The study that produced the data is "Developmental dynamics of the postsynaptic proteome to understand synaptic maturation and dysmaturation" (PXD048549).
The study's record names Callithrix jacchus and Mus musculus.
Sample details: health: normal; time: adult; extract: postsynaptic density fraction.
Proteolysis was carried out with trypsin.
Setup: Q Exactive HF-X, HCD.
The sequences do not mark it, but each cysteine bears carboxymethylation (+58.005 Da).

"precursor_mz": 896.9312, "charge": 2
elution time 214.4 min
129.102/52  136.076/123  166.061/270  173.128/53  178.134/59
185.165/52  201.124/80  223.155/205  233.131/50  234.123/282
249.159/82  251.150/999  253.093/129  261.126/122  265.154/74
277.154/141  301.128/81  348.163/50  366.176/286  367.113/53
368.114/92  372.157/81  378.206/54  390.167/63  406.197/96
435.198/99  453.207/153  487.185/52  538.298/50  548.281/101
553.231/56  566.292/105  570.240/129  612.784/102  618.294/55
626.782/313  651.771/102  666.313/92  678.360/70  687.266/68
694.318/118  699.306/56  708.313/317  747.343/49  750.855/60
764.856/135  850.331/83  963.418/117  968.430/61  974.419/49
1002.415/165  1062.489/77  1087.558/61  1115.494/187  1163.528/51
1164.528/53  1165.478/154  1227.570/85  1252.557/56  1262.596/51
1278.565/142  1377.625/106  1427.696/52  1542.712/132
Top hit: LHDSISEEGFHYLVF
Assignment confidence: secure, 99%
Next best: none
Modifications: none; Molecular formula: C84H117N19O25; Calculated mass: 1791.8468 Da; Precursor error: +0.6 ppm; Share of listed intensity explained: 56%; Bond coverage: 9 of 14; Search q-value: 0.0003; Precursor neutral mass: 1791.848 Da; Specificity: one end was not made by the enzyme
Fragment assignments: 251.150 b2, 708.313 b12++, 626.782 b11++, 366.176 b3, 223.155 a2, 1115.494 b10, 453.207 b4, 277.154 YL internal, 764.856 b13++, 1542.712 y13, 253.093 HD internal, 136.076 Y immonium, 566.292 b5, 548.281 b5-H2O, 435.198 b4-H2O, 1227.570 y10, 249.159 YL-CO internal, 301.128 HY internal, 201.124 SI internal, 265.154 y2, 678.360 y5, 968.430 b9, 699.306 b12-H2O++, 1252.557 b11, 173.128 SI-CO internal, 538.298 a5, 348.163 b3-H2O